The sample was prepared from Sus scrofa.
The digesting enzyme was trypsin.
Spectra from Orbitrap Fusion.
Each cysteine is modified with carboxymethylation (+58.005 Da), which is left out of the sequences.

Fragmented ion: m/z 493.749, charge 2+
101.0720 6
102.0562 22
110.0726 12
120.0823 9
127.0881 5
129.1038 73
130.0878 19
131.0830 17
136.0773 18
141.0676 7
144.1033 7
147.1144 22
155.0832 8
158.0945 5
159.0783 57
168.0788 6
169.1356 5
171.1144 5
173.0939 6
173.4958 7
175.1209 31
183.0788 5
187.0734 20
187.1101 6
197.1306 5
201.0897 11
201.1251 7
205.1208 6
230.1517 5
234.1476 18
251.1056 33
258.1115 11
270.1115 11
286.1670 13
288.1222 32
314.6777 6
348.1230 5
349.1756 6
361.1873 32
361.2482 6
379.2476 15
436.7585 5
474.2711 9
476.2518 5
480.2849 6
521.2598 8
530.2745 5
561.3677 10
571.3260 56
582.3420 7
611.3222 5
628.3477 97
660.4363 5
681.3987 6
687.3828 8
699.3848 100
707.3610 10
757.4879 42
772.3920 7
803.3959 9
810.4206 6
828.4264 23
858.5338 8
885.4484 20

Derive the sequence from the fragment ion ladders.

Converting the precursor at m/z 493.749 (2+) to neutral mass gives 985.483 Da.

y-ion series, C-terminus onward, starting at 19.018 (water plus a proton):
y1 175.1209: +156.1031 = R
y 361.1873: +186.0664 = possibly W, or A + D, or E + G
y 474.2711: +113.0838 = L/I
y 571.3260: +97.0549 = P
y 628.3477: +57.0217 = G
y 699.3848: +71.0371 = A
y 828.4264: +129.0416 = E
y 885.4484: +57.0220 = G
Final y -> MH+: 101.04 = T

b fragments, read from the N-terminus, starting with one proton (1.007):
b2 159.0783: +158.0710 = possibly A + S, or G + T
b3 288.1222: +129.0439 = E

Together the steps give TGEAGPL{186.0664}R, with each open stretch written as its mass. I and L are not distinguished.

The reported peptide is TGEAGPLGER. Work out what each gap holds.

GE accounts for the 186.0664 gap (calc. 186.064).
Whole peptide: calculated 985.483 Da, measured 985.483.

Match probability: 99%
Peak identities: y1 (175.1209), y3 (361.1873), y4 (474.2711), y5 (571.3260), y5^2 (286.1670), y6 (628.3477), y6^2 (314.6777), y7 (699.3848), y8 (828.4264), y9 (885.4484), b2 (159.0783), b3 (288.1222), y1-NH3 (158.0945), y6-NH3 (611.3222), y8-H2O (810.4206), b2-H2O (141.0676), b3-H2O (270.1115), a2 (131.0830), int. GP-CO (127.0881), int. GP (155.0832), int. LG (171.1144), int. EA-CO (173.0939), int. EA-H2O (183.0788), int. GE (187.0734), int. EA (201.0897), int. GEA (258.1115), E immonium (102.0562)